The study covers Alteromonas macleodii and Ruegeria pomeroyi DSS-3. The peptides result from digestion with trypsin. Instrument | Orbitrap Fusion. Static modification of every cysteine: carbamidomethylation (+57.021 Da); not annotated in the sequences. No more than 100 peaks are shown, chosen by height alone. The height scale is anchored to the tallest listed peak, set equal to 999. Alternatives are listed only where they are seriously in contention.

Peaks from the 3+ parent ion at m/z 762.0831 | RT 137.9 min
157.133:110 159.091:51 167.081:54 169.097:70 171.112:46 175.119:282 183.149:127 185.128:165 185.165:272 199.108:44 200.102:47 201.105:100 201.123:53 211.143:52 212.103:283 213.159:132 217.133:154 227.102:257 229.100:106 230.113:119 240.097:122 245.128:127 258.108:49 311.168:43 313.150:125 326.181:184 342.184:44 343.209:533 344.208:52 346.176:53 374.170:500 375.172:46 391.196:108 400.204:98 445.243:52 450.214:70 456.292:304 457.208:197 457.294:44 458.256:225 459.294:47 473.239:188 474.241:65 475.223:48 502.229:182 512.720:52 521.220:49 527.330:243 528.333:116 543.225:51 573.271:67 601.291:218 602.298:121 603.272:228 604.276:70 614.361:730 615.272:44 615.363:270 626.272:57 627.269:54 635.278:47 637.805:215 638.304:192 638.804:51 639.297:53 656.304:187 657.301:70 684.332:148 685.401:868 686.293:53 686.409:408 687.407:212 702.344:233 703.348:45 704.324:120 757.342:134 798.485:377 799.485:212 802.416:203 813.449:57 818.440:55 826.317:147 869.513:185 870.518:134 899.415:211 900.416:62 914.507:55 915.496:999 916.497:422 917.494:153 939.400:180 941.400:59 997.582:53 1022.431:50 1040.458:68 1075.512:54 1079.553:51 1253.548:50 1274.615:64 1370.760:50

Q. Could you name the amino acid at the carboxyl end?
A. Arginine, i.e. R.

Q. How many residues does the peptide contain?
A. Length: 21 residues.

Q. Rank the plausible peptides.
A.
1) VLPEFVQTPFEQALASAIPAR: 0.99

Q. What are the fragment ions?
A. 685.401 [b6], 614.361 [y6], 343.209 [y3], 374.170 [int(PEF)], 686.409 [b6 isotope], 798.485 [y8], 456.292 [y4], 212.103 [int(ASA-H2O)], 175.119 [y1], 185.165 [a2], 615.363 [y6 isotope], 527.330 [y5], 702.344 [int(PEFVQT)], 799.485 [y8 isotope], 687.407 [b6 2nd isotope], 473.239 [int(PEFV)], 869.513 [y9], 326.181 [y3-NH3], 502.229 [int(PFEQ)], 870.518 [y9 isotope], 213.159 [b2], 230.113 [int(ASA)], 528.333 [y5 isotope], 474.241 [int(PEFV) isotope], 813.449 [b7], 914.507 [b8], 997.582 [y10], 346.176 [int(TPF)], 1370.760 [y13], 375.172 [int(PEF) isotope], 703.348 [int(PEFVQT) isotope], 457.294 [y4 isotope]

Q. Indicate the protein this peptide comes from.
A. Uncharacterized protein (SPO0212, Q5LX10, Ruegeria pomeroyi), residues 266 to 286.